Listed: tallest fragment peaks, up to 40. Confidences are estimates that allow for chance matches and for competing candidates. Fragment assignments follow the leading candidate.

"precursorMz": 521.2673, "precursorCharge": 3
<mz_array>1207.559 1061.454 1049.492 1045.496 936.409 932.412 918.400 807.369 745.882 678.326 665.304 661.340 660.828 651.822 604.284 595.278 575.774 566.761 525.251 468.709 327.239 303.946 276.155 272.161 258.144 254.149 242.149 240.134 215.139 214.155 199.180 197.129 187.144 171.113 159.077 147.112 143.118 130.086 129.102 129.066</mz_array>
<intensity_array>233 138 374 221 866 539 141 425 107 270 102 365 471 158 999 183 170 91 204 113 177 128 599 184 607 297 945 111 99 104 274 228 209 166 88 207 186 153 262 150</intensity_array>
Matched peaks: b2+ 129.066 | y1-H2O+ 129.102 | y1-NH3+ 130.086 | internal GL-CO 143.118 | y1+ 147.112 | internal GT 159.077 | internal GL 171.113 | internal TL-CO 187.144 | internal TL-H2O 197.129 | a3+ 214.155 | internal TL 215.139 | b3+ 242.149 | internal LGT-H2O 254.149 | y2-H2O+ 258.144 | internal LGT 272.161 | y2+ 276.155 | y7++ 468.709 | y8++ 525.251 | y9-H2O++ 566.761 | y9++ 575.774 | y10-H2O++ 595.278 | y10++ 604.284 | y11-H2O++ 651.822 | y11++ 660.828 | y5+ 678.326 | y13++ 745.882 | y6+ 807.369 | y7-H2O+ 918.400 | y7+ 936.409 | y8+ 1049.492 | y10+ 1207.559
Call: AGLLGTLEEMRDEK (near certain, 99%)
Modifications: none | Calculated mass: 1560.7818 Da | From protein: Myosin-4 (Myh4, Q5SX39) | Taxon: Mus musculus | Precursor neutral mass: 1560.780 Da | Residues whose order the peaks leave open: M10-D12

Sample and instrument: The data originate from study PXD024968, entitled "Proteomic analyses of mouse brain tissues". The biological source of the sample is Mus musculus. Proteins were subjected to digestion with trypsin. Spectra were acquired by HCD fragmentation; the instrument was Q Exactive HF.